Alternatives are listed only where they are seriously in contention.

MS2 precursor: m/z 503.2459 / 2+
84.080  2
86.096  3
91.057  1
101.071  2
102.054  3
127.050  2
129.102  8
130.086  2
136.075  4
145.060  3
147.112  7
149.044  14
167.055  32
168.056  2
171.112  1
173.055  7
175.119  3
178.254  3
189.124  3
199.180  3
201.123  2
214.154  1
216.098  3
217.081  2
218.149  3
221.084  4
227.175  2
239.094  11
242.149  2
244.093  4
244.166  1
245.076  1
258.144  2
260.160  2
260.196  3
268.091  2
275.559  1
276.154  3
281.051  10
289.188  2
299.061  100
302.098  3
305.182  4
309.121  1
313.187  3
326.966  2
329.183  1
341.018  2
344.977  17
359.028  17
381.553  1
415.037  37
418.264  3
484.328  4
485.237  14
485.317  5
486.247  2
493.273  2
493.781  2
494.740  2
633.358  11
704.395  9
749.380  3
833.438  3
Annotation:
147.112: y_1
218.149: y_2
305.182: y_3
418.264: y_4
633.358: y_6
704.395: y_7
833.438: y_8
173.055: b_2
302.098: b_3
129.102: y_1-H2O
130.086: y_1-NH3
201.123: y_2-NH3
145.060: a_2
84.080: imm. K-NH3
86.096: imm. L/I
101.071: imm. Q
102.054: imm. E
Proposed peptide: GDEASQLSAK (prob. 0.90)
PTMs: none
Calculated mass: 1004.4775 Da
Precursor error: -0.2 ppm
Precursor neutral mass: 1004.477 Da
Order not fixed by the main ion series: G1-D2, S5-Q6

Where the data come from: Experimental condition: organism: Saccharomyces cerevisiae. The protease here was trypsin. Frag. method: HCD.